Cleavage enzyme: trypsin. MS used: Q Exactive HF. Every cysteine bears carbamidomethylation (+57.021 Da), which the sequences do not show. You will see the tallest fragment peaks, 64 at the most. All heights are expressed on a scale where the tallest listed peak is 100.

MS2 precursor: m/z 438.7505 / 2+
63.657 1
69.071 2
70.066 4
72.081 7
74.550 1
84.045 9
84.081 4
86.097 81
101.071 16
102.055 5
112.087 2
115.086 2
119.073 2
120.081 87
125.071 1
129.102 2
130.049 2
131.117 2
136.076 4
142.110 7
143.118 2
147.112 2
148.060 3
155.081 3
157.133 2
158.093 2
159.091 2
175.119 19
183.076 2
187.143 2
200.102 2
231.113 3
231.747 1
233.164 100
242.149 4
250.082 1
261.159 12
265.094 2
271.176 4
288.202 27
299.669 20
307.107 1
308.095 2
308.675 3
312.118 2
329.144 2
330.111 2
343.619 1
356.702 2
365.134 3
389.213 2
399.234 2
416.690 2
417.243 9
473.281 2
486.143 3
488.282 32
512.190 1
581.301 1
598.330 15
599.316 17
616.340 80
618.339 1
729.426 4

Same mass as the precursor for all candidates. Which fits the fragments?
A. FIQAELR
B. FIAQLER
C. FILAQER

A, FIQAELR. b and y ions that find a matching peak: 8 for A, 6 for B and 5 for C.

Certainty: 0.99
Fragment annotation: 84.045 (imm. E-H2O), 86.097 (imm. L/I), 101.071 (imm. Q), 102.055 (imm. E), 112.087 (imm. R-NH3), 120.081 (imm. F), 158.093 (y1-NH3+), 175.119 (y1+), 200.102 (QA internal), 233.164 (a2+), 242.149 (IQ internal), 261.159 (b2+), 271.176 (y2-NH3+), 288.202 (y2+), 299.669 (y5-H2O++), 308.675 (y5++), 329.144 (QAE internal), 356.702 (y6-NH3++), 399.234 (y3-H2O+), 417.243 (y3+), 488.282 (y4+), 598.330 (y5-H2O+), 599.316 (y5-NH3+), 616.340 (y5+), 729.426 (y6+)